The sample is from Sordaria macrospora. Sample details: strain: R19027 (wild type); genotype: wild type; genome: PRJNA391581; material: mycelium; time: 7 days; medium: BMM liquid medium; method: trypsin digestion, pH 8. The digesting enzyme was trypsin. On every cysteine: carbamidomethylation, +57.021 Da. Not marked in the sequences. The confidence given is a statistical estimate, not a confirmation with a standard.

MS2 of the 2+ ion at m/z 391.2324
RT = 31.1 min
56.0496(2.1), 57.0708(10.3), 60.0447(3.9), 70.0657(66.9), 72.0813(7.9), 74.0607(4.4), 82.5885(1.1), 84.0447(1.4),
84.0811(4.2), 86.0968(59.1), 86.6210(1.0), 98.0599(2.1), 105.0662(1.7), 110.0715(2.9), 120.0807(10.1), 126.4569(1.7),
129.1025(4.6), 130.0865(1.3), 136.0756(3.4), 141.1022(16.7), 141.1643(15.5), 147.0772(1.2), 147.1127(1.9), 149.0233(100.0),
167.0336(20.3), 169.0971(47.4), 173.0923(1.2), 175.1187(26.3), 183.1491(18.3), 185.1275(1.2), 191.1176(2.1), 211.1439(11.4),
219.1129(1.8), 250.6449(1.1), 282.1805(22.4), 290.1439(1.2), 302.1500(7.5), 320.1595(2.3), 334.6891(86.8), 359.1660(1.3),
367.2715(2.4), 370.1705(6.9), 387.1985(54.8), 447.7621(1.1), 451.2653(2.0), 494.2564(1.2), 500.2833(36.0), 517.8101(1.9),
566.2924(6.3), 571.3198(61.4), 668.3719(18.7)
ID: LPALPDR, firm
Modifications: none
Formula: C35H60N10O10
Calculated mass: 780.4494 Da
Share of listed intensity explained: 70%
From protein: NUP133 protein (SMACR_06181, A0A8S8ZYP3)
Location: 122-128
Order not shown by the fragments: none
What each peak is:
334.69 y6^2+
70.07 immonium P
571.32 y5
86.10 immonium L/I
387.20 y3
169.10 PA internal
500.28 y4
175.12 y1
282.18 b3
668.37 y6
183.15 a2
141.10 PA-CO internal
211.14 b2
370.17 y3-NH3
494.26 PALPD internal
185.13 AL internal
290.14 y2
250.64 y4^2+